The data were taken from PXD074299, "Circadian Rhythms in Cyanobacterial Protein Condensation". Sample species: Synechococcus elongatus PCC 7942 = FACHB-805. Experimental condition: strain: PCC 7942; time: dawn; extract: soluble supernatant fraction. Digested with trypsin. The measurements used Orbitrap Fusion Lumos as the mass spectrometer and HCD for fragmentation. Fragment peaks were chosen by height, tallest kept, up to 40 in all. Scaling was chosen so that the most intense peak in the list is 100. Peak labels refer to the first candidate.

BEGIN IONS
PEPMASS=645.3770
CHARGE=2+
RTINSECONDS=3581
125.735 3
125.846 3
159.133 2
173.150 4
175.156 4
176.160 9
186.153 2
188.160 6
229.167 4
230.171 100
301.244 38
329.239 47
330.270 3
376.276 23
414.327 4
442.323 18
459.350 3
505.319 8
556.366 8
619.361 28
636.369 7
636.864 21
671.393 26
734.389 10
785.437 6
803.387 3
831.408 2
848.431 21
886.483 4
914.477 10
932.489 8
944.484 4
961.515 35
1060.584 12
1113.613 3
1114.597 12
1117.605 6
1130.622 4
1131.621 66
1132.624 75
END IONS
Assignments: y1 at 376.276; y2 at 505.319; y3 at 619.361; y4 at 734.389; y5 at 848.431; y6 at 961.515; b1 at 329.239; b2 at 442.323; b3 at 556.366; b4 at 671.393; b5 at 785.437; b6 at 914.477; y5-NH3 at 831.408; y6-NH3 at 944.484; a1 at 301.244; a2 at 414.327; a6 at 886.483; precursor-H2O 2+ at 636.369; precursor-NH3 2+ at 636.864; intact tag at 230.171
Proposed peptide: [TMT6plex]-VLNDNEK[TMT6plex] (0.99)
Molecular formula: C50[13C]8H98N12[15N]2O18
Share of listed intensity explained: 64%
Bonds covered: 6 of 6
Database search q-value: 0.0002
Neutral mass: 1288.739 Da
Order not fixed by the main ion series: none